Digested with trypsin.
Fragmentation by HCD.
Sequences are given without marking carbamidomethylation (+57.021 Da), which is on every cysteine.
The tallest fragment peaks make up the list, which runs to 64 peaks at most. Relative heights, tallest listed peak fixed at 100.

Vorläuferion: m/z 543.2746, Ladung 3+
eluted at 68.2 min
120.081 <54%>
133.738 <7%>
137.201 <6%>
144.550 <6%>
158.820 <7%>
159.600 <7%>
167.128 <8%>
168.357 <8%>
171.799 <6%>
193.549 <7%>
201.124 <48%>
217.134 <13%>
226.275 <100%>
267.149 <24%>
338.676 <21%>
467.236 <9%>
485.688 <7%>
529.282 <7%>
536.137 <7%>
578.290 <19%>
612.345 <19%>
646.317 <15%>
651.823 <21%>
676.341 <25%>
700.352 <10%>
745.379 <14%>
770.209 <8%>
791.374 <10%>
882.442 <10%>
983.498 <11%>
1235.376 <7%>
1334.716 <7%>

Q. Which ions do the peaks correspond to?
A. 646.317 is y5 | 745.379 is y6 +V | 882.442 is y7 +H | 983.498 is y8 +T | 578.290 is y10^2 +TA | 651.823 is y11^2 +F | 700.352 is y12^2 +P | 467.236 is y12^3 | 201.124 is a2 | 120.081 is F immonium

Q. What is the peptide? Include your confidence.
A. DLPFTATHVEENVR [firm]